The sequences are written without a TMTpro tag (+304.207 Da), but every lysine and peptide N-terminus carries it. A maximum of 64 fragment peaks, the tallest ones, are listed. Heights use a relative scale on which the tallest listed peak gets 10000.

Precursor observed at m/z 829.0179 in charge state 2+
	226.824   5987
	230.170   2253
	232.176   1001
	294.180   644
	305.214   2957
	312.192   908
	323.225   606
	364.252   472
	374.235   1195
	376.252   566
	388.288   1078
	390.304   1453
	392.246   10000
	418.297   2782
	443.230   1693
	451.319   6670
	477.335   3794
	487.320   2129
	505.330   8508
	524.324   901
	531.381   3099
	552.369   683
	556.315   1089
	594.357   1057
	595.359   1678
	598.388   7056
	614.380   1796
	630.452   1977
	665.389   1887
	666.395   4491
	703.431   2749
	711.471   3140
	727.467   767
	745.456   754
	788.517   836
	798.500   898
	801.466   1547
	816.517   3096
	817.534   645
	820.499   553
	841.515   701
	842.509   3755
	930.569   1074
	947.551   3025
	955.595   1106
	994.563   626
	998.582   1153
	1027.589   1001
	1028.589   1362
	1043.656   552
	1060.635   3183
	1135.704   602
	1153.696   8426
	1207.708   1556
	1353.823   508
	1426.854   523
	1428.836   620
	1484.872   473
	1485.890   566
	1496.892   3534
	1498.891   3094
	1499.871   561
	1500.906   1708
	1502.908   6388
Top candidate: ILVWNIYK
P(correct): 0.99
Matched intensity: 18% | Bond coverage: 7 of 7 | Order not shown by the fragments: none
Fragment ions:
	226.824   5987 (unassigned)
	230.170   2253 (unassigned)
	232.176   1001 (unassigned)
	294.180   644 (unassigned)
	305.214   2957 (whole tag)
	312.192   908 (unassigned)
	323.225   606 (unassigned)
	364.252   472 (unassigned)
	374.235   1195 (unassigned)
	376.252   566 (unassigned)
	388.288   1078 (unassigned)
	390.304   1453 (a1)
	392.246   10000 (unassigned)
	418.297   2782 (b1)
	443.230   1693 (unassigned)
	451.319   6670 (y1)
	477.335   3794 (unassigned)
	487.320   2129 (unassigned)
	505.330   8508 (unassigned)
	524.324   901 (unassigned)
	531.381   3099 (b2)
	552.369   683 (unassigned)
	556.315   1089 (unassigned)
	594.357   1057 (unassigned)
	595.359   1678 (unassigned)
	598.388   7056 (unassigned)
	614.380   1796 (y2)
	630.452   1977 (b3)
	665.389   1887 (unassigned)
	666.395   4491 (unassigned)
	703.431   2749 (unassigned)
	711.471   3140 (unassigned)
	727.467   767 (y3)
	745.456   754 (unassigned)
	788.517   836 (unassigned)
	798.500   898 (unassigned)
	801.466   1547 (unassigned)
	816.517   3096 (unassigned)
	817.534   645 (unassigned)
	820.499   553 (prec-NH3^2)
	841.515   701 (y4)
	842.509   3755 (unassigned)
	930.569   1074 (b5)
	947.551   3025 (unassigned)
	955.595   1106 (unassigned)
	994.563   626 (unassigned)
	998.582   1153 (unassigned)
	1027.589   1001 (y5)
	1028.589   1362 (unassigned)
	1043.656   552 (b6)
	1060.635   3183 (unassigned)
	1135.704   602 (unassigned)
	1153.696   8426 (unassigned)
	1207.708   1556 (unassigned)
	1353.823   508 (unassigned)
	1426.854   523 (unassigned)
	1428.836   620 (unassigned)
	1484.872   473 (unassigned)
	1485.890   566 (unassigned)
	1496.892   3534 (unassigned)
	1498.891   3094 (unassigned)
	1499.871   561 (unassigned)
	1500.906   1708 (unassigned)
	1502.908   6388 (unassigned)

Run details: Proteins were digested with trypsin. Acquisition was done on Orbitrap Fusion Lumos.